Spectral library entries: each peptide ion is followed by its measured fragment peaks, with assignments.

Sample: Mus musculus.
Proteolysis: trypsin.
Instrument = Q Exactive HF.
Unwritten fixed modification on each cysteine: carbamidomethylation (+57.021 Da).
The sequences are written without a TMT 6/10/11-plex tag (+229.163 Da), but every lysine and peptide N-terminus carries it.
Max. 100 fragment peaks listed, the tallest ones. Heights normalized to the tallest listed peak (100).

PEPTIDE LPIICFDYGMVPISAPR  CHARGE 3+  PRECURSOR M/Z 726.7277
120.081 68.0 [immonium F]
133.043 32.7 [immonium C(cam)]
136.076 73.6 [immonium Y]
140.082 5.2
158.093 5.7 [y_1-NH3]
159.092 7.5
161.075 3.5
169.097 3.8 [AP internal]
169.134 4.5 [VP-CO internal]
173.129 1.8 [IS-CO internal]
173.150 1.9
175.119 17.0 [y_1]
176.160 4.0
183.113 4.7 [IS-H2O internal]
183.150 38.8 [PI-CO internal]
188.160 5.8
197.129 3.3 [VP internal]
198.088 3.1
201.124 5.1 [IS internal]
211.145 23.3 [PI internal]
212.140 10.3
213.087 2.9
215.139 3.0
216.098 1.8
217.097 4.0
217.134 2.0
220.657 3.1
221.092 5.2 [YG internal]
226.119 2.9
229.119 1.8
230.171 74.2 [intact tag]
233.129 9.6
238.119 3.3
246.127 1.9 [IC-CO internal]
248.181 7.9
251.103 7.4 [DY-CO internal]
255.146 50.4 [y_2-NH3]
261.124 9.4
263.085 4.9
263.103 6.5 [FD internal]
268.166 1.9
272.172 19.5 [y_2]
274.122 5.3 [IC internal]
279.098 5.6 [DY internal]
280.112 17.1 [CF-CO internal]
280.166 10.4 [PIS-H2O internal]
298.177 17.3 [PIS internal]
308.107 11.4 [CF internal]
315.260 28.2 [a_1]
320.693 3.7 [y_6++]
324.229 5.5 [PII internal]
326.182 6.2 [y_3-NH3]
336.119 10.5 [DYG internal]
341.219 3.2
342.252 5.2
343.209 7.4 [y_3]
343.255 88.1 [b_1]
351.203 11.1
352.132 1.9 [YGM internal]
368.252 4.4
369.214 6.0 [PISA internal]
376.276 24.5
396.318 4.9
405.123 4.0
413.214 3.2 [y_4-NH3]
423.134 24.8 [CFD internal]
430.242 24.2 [y_4]
440.308 19.0 [b_2]
475.345 6.6
484.259 3.3 [PIIC internal]
489.360 3.2
523.345 1.8
525.398 21.2 [a_3]
536.218 1.8 [ICFD internal]
543.326 12.2 [y_5]
552.388 1.9
552.408 3.0
553.392 100.0 [b_3]
622.368 3.9 [y_6-H2O]
623.352 6.4 [y_6-NH3]
638.482 13.6 [a_4]
640.379 95.9 [y_6]
666.477 69.4 [b_4]
702.389 1.9
708.949 1.9
735.498 14.7
739.448 19.0 [y_7]
746.357 7.3 [PIICFD internal]
772.423 3.0
798.513 5.5 [a_5]
826.507 26.0 [b_5]
870.486 6.5 [y_8]
905.468 3.6
927.510 27.5 [y_9]
973.575 3.2 [b_6]
1088.604 28.1 [b_7]
1090.570 11.2 [y_10]
1096.523 3.4
1205.599 4.2 [y_11]
1308.688 5.2 [b_9]
Confidence: 99%

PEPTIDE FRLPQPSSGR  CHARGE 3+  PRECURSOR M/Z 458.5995
120.081 19.8 [immonium F]
136.076 14.1
139.087 5.7
140.082 2.4
141.102 9.8
143.118 2.8
157.097 5.2
158.093 18.7 [y_1-NH3]
167.082 6.2
169.097 1.9
171.113 6.9
172.108 2.3
173.092 2.6
173.150 5.5
175.119 29.8 [y_1]
175.156 4.8
183.149 2.8
185.092 2.1
185.128 2.9
186.153 6.3
188.092 8.9
188.160 7.6
201.087 2.1
201.123 2.0
211.492 26.6
211.498 8.2
215.114 5.2 [y_2-NH3]
225.171 2.1
226.119 10.8
228.171 2.6
230.170 100.0 [intact tag]
232.140 2.3 [y_2]
247.197 2.2
248.181 21.3
252.132 2.1 [y_5++]
253.093 1.9
253.176 5.0
254.113 2.5
256.165 2.0
258.108 6.2
259.140 5.2
267.174 20.6 [b_2++]
273.212 2.8
287.150 5.3
293.691 8.6
301.129 3.0
301.243 12.2
302.145 5.2 [y_3-NH3]
313.243 1.9
315.259 11.0
329.239 11.0
331.217 2.0
343.254 14.3
346.172 2.1
349.243 5.8 [a_1]
371.226 2.1
376.276 28.1
377.238 11.2 [b_1]
380.755 7.0
386.259 6.8
394.265 8.5
398.260 2.9
406.205 13.6 [y_4]
422.274 12.1
436.271 9.8 [b_5++]
443.224 6.2
446.272 11.6
473.291 2.4
473.328 5.5
475.242 2.2
485.247 6.9 [y_5-H2O]
485.329 2.1
486.230 7.3 [y_5-NH3]
488.319 9.7
489.360 22.1
491.317 4.7
503.257 39.7 [y_5]
511.345 3.0
514.316 5.6
516.313 47.3 [b_2-NH3]
545.350 11.3
559.355 5.7
586.375 3.0
586.413 6.6
587.416 11.6
601.402 12.6
604.386 11.9
608.332 2.2
608.833 9.6
610.336 5.4
614.289 11.9 [y_6-NH3]
628.392 2.3
629.397 34.7 [b_3-NH3]
631.316 2.1 [y_6]
693.331 2.3
728.369 22.0 [y_7]
741.447 2.4
841.455 9.1 [y_8]
854.507 2.7 [b_5-NH3]
871.536 2.3 [b_5]
Confidence: 99%

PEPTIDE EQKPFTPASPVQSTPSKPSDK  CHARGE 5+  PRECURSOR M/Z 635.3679
120.081 16.8 [immonium F]
136.076 5.7
141.103 2.2 [PA-CO internal]
155.082 13.3
157.097 2.3 [SP-CO internal]
157.133 2.1
158.093 2.4
158.136 2.2
159.092 4.6
167.082 2.4 [SP-H2O internal]
169.097 5.1 [PA internal]
169.134 17.7 [PV-CO internal]
171.077 2.4
173.150 4.8
175.119 13.6
175.157 2.6
176.160 5.2
181.061 2.3
185.092 4.6 [SP internal]
188.160 6.9
197.129 8.9 [PV internal]
198.088 8.5
230.171 100.0 [intact tag]
238.119 9.0 [PAS-H2O internal]
248.181 42.6
256.129 5.3 [PAS internal]
269.125 23.1
296.151 5.0
304.162 2.2
306.145 4.3
313.244 2.6
313.668 4.7
325.187 5.5 [PVQ internal]
343.255 2.1
359.213 4.2 [b_1]
361.211 5.6
376.276 53.8 [y_1]
394.209 2.1
422.769 26.8 [b_3++]
445.297 2.4 [SK internal]
473.294 3.9 [y_2-H2O]
473.329 17.4
477.324 2.4
487.272 4.5 [b_2]
489.270 6.3
516.826 5.0 [y_5++]
530.832 8.6
542.351 6.5 [PSK internal]
544.830 26.8 [b_5++]
560.343 4.0 [y_6++]
573.338 12.7
578.335 4.5 [y_3]
581.355 14.8
583.340 2.6
586.348 19.1 [b_6-H2O++]
586.375 3.9
594.852 6.1
595.354 53.8 [b_6++]
599.865 2.1 [y_7-H2O++]
601.870 4.7
602.372 19.7
602.874 39.3
608.367 2.4
608.870 65.1 [y_7++]
618.365 5.3
626.327 2.6
657.379 2.4 [y_4-H2O]
659.393 5.1 [y_8++]
665.401 11.1
675.388 27.4 [y_4]
679.398 34.1 [b_8++]
684.898 5.9
688.404 4.5
702.909 16.3 [y_9++]
707.906 4.4
708.916 10.9
710.220 2.4
713.909 39.7 [b_9-H2O++]
722.413 2.4
722.915 34.4 [b_9++]
755.390 2.2
757.932 4.0 [y_10-H2O++]
758.425 9.7 [y_10-NH3++]
766.939 6.3 [y_10++]
820.975 2.5 [b_11++]
828.475 7.4
830.473 5.1
841.461 8.7 [PSKPSD internal]
844.527 4.8 [b_3]
864.421 5.0
872.993 4.2
873.495 8.0
874.499 10.7
887.495 14.0
1046.608 4.7
1048.613 5.2
1059.606 7.5
1097.594 5.1
1114.595 2.4
1189.699 4.3 [b_6]
Confidence: 99%

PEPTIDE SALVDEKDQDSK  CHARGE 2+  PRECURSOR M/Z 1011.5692
138.055 2.4
156.123 4.2
157.133 2.5
158.130 2.6
159.092 1.7
173.150 4.7
175.156 6.7
176.160 7.3
186.153 4.2
188.160 11.1
212.591 6.2
212.597 11.3
229.167 1.4
230.170 100.0 [intact tag]
248.181 2.5
270.108 1.7
289.207 8.7 [a_1]
313.243 1.8
317.202 19.7 [b_1]
339.130 1.4
360.244 11.1 [a_2]
370.227 1.8 [b_2-H2O]
376.275 15.4 [y_1]
384.151 2.3
388.239 28.9 [b_2]
463.307 50.8 [y_2]
473.329 8.6 [a_3]
501.323 28.0 [b_3]
572.397 1.4 [a_4]
578.334 7.8 [y_3]
600.391 9.6 [b_4]
602.335 5.5 [DEK internal]
654.363 6.4 [y_7++]
658.877 5.5 [b_8++]
689.366 2.7 [y_4-NH3]
706.393 15.3 [y_4]
715.418 23.3 [b_5]
780.420 5.3 [b_10++]
821.420 7.1 [y_5]
844.460 5.9 [b_6]
845.418 5.9
861.486 1.5
933.006 2.3
949.497 2.1
960.447 1.7
997.061 1.6
1003.065 1.9 [prec-NH3++]
1021.549 2.0
1079.543 1.7
1151.595 1.7
1178.674 1.9 [y_6]
1201.721 1.8 [b_7]
1207.587 1.6
1307.719 2.4 [y_7]
1316.746 9.6 [b_8]
1402.706 2.0
1422.749 2.6 [y_8]
1559.837 7.8 [b_10]
1793.966 1.9
1847.991 2.0
1865.006 11.0
Confidence: 99%

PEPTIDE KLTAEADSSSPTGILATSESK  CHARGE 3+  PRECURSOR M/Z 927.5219
136.076 3.9
138.055 17.0
143.118 3.9 [GI-CO internal]
168.066 6.9
171.077 3.8
171.113 11.5 [GI internal]
173.150 4.0
175.119 8.0
175.156 4.2
176.160 5.8
181.097 6.4 [PT-H2O internal]
185.092 4.3 [SP internal]
186.076 4.6
188.160 8.6
199.108 7.4 [PT internal]
204.087 6.6
226.118 4.5
230.170 100.0 [intact tag]
238.119 21.8 [PTG-H2O internal]
248.181 19.2
250.119 2.4
256.129 21.0 [PTG internal]
283.684 2.4
297.681 5.3
313.244 4.4
326.192 4.4
341.218 19.0
343.161 5.1 [SPTG internal]
369.213 6.5 [PTGI internal]
376.276 44.3 [y_1]
401.283 8.2 [b_3++]
422.804 3.6
426.232 7.3
436.802 2.4 [b_4++]
457.298 4.1
462.303 4.3
463.308 37.8 [y_2]
482.297 4.6 [PTGIL internal]
487.326 9.5
500.822 4.9
501.323 33.2 [b_5++]
536.841 13.5 [b_6++]
545.355 4.2
558.363 4.8
559.433 5.0 [a_1]
567.358 4.4
585.350 3.8 [b_7-H2O++]
587.428 18.3 [b_1]
592.350 16.9 [y_3]
593.854 9.9
594.355 89.7 [b_7++]
623.875 8.2
628.867 9.6 [b_8-H2O++]
637.872 30.5 [b_8++]
658.385 2.4
663.377 5.7
667.390 7.9
671.882 3.8
672.382 30.9 [b_9-H2O++]
679.383 38.1 [y_4]
681.387 15.6 [b_9++]
688.363 4.3
688.419 12.9
700.513 9.2 [b_2]
700.893 4.0
701.902 5.7
706.893 16.2
710.400 8.3 [y_12++]
710.906 11.3 [y_12++ M+1]
715.396 4.9
715.898 36.0 [b_10-H2O++]
724.903 25.9 [b_10++]
762.419 5.5 [y_5-H2O]
764.425 4.2 [b_11-H2O++]
779.428 2.4
780.430 51.7 [y_5]
801.558 8.3 [b_3]
814.949 7.9 [b_12-H2O++]
823.954 9.7 [b_12++]
833.458 6.8 [y_6-H2O]
838.462 12.4
843.461 7.1 [b_13-H2O++]
851.467 50.6 [y_6]
872.596 7.4 [b_4]
964.551 40.2 [y_7]
971.477 4.0
973.645 4.3 [a_5]
1001.640 11.3 [b_5]
1072.676 7.9 [b_6]
1077.633 5.4 [y_8]
1134.656 7.1 [y_9]
1187.703 25.0 [b_7]
1235.703 5.5 [y_10]
1254.540 8.1
1274.738 5.3 [b_8]
1332.758 9.6 [y_11]
1361.764 7.0 [b_9]
1420.803 8.1 [a_10]
1430.790 8.6 [b_10-H2O]
1448.800 9.5 [b_10]
Confidence: 99%